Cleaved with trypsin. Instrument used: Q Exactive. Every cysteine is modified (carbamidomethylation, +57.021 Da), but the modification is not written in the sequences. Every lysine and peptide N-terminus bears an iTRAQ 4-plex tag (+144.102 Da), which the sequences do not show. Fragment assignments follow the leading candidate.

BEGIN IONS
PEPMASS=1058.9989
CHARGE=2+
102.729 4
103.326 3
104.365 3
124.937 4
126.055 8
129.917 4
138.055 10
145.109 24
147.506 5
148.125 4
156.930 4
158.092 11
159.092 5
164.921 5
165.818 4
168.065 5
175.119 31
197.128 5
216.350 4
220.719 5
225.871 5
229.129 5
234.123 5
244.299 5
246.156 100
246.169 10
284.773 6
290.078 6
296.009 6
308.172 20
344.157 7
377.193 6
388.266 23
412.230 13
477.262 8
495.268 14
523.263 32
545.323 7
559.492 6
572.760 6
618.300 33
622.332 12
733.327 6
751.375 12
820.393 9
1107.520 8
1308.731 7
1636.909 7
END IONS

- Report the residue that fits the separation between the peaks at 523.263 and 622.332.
  The gap comes to 99.069. The residue that fits is valine (V), residue mass 99.068.

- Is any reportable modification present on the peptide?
  No modifications to list.

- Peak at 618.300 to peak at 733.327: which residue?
  It works out to 115.027, which fits aspartate (D) (residue mass 115.027).

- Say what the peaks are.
  175.12  y1 +R
246.16  y2 +A
618.30  y5 +WAD
733.33  y6 +D
1107.52  y9 +NFL
308.17  b1 +Y
523.26  b3 +SQ
622.33  b4 +V
751.38  b5 +E
158.09  y1-NH3
229.13  y2-NH3
344.16  y3-NH3
377.19  b2-H2O
495.27  a3
290.08  internal-EC
159.09  imm W
145.11  cleaved tag

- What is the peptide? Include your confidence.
  1. YSQVECVNFLDWADAR 99%